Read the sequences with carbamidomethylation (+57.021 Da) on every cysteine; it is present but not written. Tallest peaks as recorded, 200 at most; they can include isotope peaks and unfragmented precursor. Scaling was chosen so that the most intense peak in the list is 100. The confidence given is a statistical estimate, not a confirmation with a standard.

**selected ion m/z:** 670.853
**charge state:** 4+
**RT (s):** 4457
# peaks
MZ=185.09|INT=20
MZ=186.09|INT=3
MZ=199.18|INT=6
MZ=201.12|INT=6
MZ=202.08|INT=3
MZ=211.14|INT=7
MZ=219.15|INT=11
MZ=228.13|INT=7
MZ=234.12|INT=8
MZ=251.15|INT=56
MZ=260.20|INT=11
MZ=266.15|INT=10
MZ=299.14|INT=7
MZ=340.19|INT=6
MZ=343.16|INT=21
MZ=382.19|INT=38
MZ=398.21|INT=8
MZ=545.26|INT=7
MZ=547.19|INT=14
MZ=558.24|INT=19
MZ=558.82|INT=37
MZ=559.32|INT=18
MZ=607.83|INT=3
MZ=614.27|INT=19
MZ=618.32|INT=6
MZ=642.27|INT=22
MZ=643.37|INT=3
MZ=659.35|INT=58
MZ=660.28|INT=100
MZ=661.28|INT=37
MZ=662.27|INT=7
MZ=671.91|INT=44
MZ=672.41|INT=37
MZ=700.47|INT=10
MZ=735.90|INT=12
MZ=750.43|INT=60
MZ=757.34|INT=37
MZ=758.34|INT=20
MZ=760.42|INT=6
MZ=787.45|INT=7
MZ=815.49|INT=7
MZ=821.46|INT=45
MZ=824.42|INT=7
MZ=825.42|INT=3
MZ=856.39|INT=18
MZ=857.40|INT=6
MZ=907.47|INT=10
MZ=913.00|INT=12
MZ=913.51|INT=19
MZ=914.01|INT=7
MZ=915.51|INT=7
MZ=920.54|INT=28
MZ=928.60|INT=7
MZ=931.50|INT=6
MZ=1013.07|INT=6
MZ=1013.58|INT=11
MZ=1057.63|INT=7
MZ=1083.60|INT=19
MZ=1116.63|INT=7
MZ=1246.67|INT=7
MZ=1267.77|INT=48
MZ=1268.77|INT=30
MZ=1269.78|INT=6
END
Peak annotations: 660.28 is b5, 251.15 is b2, 1267.77 is y11, 382.19 is b3, 661.28 is b5 M+1, 757.34 is b6, 1268.77 is y11 M+1, 642.27 is b5-H2O, 185.09 is PS internal, 758.34 is b6 M+1, 558.24 is PSVNC internal, 856.39 is b7, 547.19 is HMYD internal, 913.00 is y16++, 260.20 is y2, 700.47 is y6, 211.14 is PL internal, 1057.63 is y9, 545.26 is b4, 815.49 is y7, 340.19 is PLE internal, 1269.78 is y11 M+2, 857.40 is b7 M+1
Top hit: LHMYDPVPSVNCPLELDKAQIIK [99%]
Formula: C120H194N30O35S2
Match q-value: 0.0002
Order taken from the database: L1-H2, P8-C12, P13-L14, E15-L16, K18-I21, I22-K23

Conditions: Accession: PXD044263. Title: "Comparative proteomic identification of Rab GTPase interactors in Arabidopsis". The sample was taken from Arabidopsis thaliana. Liquid-grown seedling roots treated with NAA; DTSSP crosslinking, microsome solubilisation in CHAPS, anti-GFP magnetic bead co-IP; short SDS-PAGE, in-gel trypsin digestion; C18 nanoLC 60 min gradient, Q Exactive HF, top-12 HCD. Experimental condition: strain: Col-0; material: roots; treatment: naphthyl acetic acid; dose: 5 µM; time: 3 days after treatment (17 days growth); medium: 0.3x Murashige and Skoog, 1% sucrose, liquid; extract: anti-GFP co-immunoprecipitation of crosslinked microsomes. The digestion used trypsin.